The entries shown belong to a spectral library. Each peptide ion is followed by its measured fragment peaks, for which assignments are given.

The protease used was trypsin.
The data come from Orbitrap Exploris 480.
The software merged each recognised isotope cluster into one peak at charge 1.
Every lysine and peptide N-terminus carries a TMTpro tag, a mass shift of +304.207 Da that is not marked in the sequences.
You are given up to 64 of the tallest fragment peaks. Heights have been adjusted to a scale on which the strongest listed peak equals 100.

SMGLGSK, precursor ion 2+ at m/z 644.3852
1131.629 (100);
1287.753 (63) [p];
1127.616 (21);
230.169 (15);
595.370 (12) [y3];
392.245 (9) [b1];
210.025 (8);
693.389 (8) [b4];
305.213 (8) [whole tag];
227.082 (7);
1113.615 (7);
765.476 (7) [y5];
750.410 (6) [b5];
896.516 (6) [y6];
451.318 (6) [y1];
538.350 (5) [y2];
1058.591 (5);
523.285 (5) [b2];
580.307 (5) [b3];
323.224 (5);
855.453 (4);
110.071 (4);
665.395 (4) [a4];
983.547 (4);
837.442 (4) [b6];
232.176 (3);
708.455 (3) [y4];
425.237 (2);
1110.601 (2);
1769.984 (2);
257.619 (2);
248.193 (2);
887.002 (2);
579.305 (2);
903.469 (2);
457.209 (1);
809.449 (1) [a6];
178.053 (1);
1109.611 (1);
1056.589 (1);
629.377 (1);
905.492 (1);
428.950 (1);
740.393 (1);
490.293 (1)
Est. probability: 0.99